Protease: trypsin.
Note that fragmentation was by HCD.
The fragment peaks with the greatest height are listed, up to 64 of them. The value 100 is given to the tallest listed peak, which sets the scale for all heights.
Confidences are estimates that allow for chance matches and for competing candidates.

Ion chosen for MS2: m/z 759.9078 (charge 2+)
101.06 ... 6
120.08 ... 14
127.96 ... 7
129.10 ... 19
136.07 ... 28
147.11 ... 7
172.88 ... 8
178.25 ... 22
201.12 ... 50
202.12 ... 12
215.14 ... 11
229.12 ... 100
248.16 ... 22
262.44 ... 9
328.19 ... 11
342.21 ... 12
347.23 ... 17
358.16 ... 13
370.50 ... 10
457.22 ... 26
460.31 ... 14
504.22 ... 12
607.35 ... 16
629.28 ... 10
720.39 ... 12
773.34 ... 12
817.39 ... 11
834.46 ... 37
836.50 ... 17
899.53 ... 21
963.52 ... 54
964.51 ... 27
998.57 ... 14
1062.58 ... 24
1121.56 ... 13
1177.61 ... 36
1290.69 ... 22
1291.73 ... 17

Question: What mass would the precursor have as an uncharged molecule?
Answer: Mass (neutral) 1517.801 Da, computed as (m/z − 1.00728) × 2.

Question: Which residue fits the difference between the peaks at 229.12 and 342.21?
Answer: Gap: 113.09 | Match: leucine or isoleucine (L/I) | Residue mass: 113.08

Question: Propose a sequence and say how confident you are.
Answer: VELDVENLM[Oxidation]IVTK
Chance of being right: 0.99
Not ruled out: -

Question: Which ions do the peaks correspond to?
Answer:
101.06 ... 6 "unassigned"
120.08 ... 14 "unassigned"
127.96 ... 7 "unassigned"
129.10 ... 19 "y1-H2O"
136.07 ... 28 "unassigned"
147.11 ... 7 "y1"
172.88 ... 8 "unassigned"
178.25 ... 22 "unassigned"
201.12 ... 50 "a2"
202.12 ... 12 "unassigned"
215.14 ... 11 "unassigned"
229.12 ... 100 "b2"
248.16 ... 22 "y2"
262.44 ... 9 "unassigned"
328.19 ... 11 "unassigned"
342.21 ... 12 "b3"
347.23 ... 17 "y3"
358.16 ... 13 "internal ELD"
370.50 ... 10 "unassigned"
457.22 ... 26 "b4"
460.31 ... 14 "y4"
504.22 ... 12 "unassigned"
607.35 ... 16 "y5"
629.28 ... 10 "unassigned"
720.39 ... 12 "unassigned"
773.34 ... 12 "unassigned"
817.39 ... 11 "unassigned"
834.46 ... 37 "y7"
836.50 ... 17 "unassigned"
899.53 ... 21 "unassigned"
963.52 ... 54 "y8"
964.51 ... 27 "unassigned"
998.57 ... 14 "unassigned"
1062.58 ... 24 "y9"
1121.56 ... 13 "unassigned"
1177.61 ... 36 "y10"
1290.69 ... 22 "y11"
1291.73 ... 17 "unassigned"

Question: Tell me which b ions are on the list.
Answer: b2, b3 and b4.